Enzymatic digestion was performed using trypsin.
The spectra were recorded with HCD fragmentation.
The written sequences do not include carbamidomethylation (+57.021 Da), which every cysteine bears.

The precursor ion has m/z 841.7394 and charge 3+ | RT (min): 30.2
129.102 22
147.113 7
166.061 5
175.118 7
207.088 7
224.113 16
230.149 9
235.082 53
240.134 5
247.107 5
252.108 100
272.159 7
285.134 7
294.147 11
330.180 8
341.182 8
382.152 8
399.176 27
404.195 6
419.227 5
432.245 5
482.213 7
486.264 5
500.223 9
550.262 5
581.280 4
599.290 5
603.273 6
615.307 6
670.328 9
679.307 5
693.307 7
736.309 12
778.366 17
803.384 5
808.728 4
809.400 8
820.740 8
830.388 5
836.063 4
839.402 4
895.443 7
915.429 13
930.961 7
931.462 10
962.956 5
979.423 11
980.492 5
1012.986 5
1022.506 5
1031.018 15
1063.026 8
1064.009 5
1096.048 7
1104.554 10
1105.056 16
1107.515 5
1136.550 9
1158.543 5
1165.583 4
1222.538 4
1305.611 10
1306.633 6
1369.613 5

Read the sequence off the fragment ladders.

The precursor sits at m/z 841.7394 with charge 3+, so the neutral mass is 2522.196 Da.

y series, C-terminal residue first, counted from water plus a proton (19.018):
y1 147.113: +128.095 = K
y2 294.147: +147.034 = M(+15.99)
y4 550.262: +256.115 = a gap consistent with Q + Q
y5 679.307: +129.045 = E
y7 979.423: +300.116 = a gap, perhaps H + Y, or N + W
y8 1107.515: +128.092 = K
y9 1222.538: +115.023 = D
y10 1369.613: +147.075 = F
From the last y ion up to MH+: 1153.59 = residues not identified by this step

Starting from a proton (1.007), the b series reads from the N-terminus:
b2 252.108: +251.101 = a gap, perhaps H + N
b3 399.176: +147.068 = F
b4 500.223: +101.047 = T
b5 599.290: +99.067 = V
b6 670.328: +71.038 = A

Across the two ladders, b 670.328 to the complement of y 1369.613: 484.27 = residues not identified by this step

From these steps alone: [251.101]FTVA[484.27]FDK[300.116]E[256.115]M(+15.99)K.

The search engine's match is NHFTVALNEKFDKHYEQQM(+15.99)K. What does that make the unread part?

251.101 Da is NH, whose residues add up to 251.102.
484.27 Da is LNEK, whose residues add up to 484.265.
300.116 Da is HY, whose residues add up to 300.122.
256.115 Da is QQ, whose residues add up to 256.117.
Its calculated mass is 2522.201 Da, and the precursor gives 2522.196.

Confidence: 99%
Fragment ions: y1 (147.113), y2 (294.147), y4 (550.262), y5 (679.307), y7 (979.423), y8 (1107.515), y9 (1222.538), y10 (1369.613), y15²⁺ (962.956), y17²⁺ (1063.026), y18²⁺ (1136.550), b2 (252.108), b3 (399.176), b4 (500.223), b5 (599.290), b6 (670.328), y1-H2O (129.102), y2-CH4SO (230.149), y3-H2O (404.195), y4-CH4SO (486.264), y5-CH4SO (615.307), y6-CH4SO (778.366), y7-CH4SO (915.429), y9-CH4SO (1158.543), y10-CH4SO (1305.611), y15-CH4SO²⁺ (930.961), y17-CH4SO²⁺ (1031.018), y18-CH4SO²⁺ (1104.554), b2-NH3 (235.082), b3-NH3 (382.152), b4-H2O (482.213), b5-H2O (581.280), a2 (224.113), prec-NH3³⁺ (836.063), int TVA (272.159), int HF (285.134), int FTVA (419.227), y15-CH4SO²⁺+i (931.462), y18-CH4SO²⁺+i (1105.056)